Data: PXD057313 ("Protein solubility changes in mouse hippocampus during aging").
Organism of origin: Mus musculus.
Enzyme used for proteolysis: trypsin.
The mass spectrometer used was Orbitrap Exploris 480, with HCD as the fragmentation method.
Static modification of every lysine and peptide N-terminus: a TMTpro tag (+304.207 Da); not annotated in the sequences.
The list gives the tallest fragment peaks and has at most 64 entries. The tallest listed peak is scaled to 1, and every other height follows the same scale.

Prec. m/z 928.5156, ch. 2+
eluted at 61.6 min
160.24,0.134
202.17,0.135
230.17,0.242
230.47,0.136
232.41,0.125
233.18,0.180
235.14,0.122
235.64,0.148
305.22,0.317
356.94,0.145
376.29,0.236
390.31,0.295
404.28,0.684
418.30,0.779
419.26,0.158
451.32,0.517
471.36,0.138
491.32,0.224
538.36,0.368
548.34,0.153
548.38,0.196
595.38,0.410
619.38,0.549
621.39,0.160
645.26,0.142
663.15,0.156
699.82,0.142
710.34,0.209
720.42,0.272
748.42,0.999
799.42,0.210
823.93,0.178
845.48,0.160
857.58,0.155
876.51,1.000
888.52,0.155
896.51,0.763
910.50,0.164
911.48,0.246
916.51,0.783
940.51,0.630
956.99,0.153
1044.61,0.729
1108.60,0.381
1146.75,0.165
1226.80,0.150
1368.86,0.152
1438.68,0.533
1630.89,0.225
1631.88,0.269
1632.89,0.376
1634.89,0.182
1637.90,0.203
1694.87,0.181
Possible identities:
#1 VSGAEPAPGTM[Oxidation]SK - 0.98
Formula: C67[13C]14H136N16[15N]4O26S
Calculated monoisotopic mass: 1855.0006 Da
Peak labels:
y1: 451.32
y2: 538.36
y6: 940.51
y8: 1108.60
b1: 404.28
b2: 491.32
b3: 548.34
b4: 619.38
b5: 748.42
b6: 845.48
b7: 916.51
y3-CH4SO: 621.39
y6-CH4SO: 876.51
y8-CH4SO: 1044.61
a1: 376.29
a5: 720.42
a7: 888.52
precursor-CH4SO 2+: 896.51
tag ion: 305.22